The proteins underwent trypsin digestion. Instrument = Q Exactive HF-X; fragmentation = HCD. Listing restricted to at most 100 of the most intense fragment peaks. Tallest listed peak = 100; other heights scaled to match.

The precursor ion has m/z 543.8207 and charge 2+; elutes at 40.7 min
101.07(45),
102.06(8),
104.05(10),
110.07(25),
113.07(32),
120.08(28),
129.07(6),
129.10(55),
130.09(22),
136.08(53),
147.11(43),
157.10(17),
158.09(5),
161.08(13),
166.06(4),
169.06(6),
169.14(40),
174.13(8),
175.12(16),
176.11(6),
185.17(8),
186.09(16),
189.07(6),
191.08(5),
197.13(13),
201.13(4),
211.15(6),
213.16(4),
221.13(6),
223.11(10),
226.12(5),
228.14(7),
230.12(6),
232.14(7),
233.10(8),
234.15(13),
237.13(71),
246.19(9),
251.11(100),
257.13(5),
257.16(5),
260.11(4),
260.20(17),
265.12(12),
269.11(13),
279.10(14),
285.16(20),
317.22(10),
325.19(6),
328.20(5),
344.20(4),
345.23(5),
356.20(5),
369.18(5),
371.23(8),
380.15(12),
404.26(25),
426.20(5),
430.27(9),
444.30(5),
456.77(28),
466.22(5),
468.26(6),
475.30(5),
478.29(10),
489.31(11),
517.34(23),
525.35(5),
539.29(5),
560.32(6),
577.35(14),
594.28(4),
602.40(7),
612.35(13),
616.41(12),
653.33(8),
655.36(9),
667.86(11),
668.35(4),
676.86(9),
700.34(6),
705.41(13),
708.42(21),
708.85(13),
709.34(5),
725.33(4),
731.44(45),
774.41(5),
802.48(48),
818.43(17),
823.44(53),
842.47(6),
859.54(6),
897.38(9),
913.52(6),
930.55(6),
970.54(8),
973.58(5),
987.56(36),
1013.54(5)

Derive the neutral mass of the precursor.
(m/z − 1.00728) × 2 = 1085.627 Da.

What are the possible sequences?
VGQADVLSAVK
Reliability: secure, 99%

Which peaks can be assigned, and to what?
a2 (129.10), b9-18 (823.44), y8 (802.48), imm. Q (101.07), y7 (731.44), y1 (147.11), y10 (987.56), y9-18^2 (456.77), y4 (404.26), y5 (517.34), y1-17 (130.09), b3 (285.16), b2 (157.10), y6 (616.41), y3 (317.22), y2 (246.19), y10-17 (970.54), int(VLSA) (371.23), y9-17 (913.52), b4 (356.20), a3 (257.16)
Probable second peptide in the scan: DYESYNKEITQLK, charge 3, m/z 544.28; its peaks: y2 (260.20), b2 (279.10), y4 (489.31), y5 (602.40), y7 (859.54), y8 (973.58)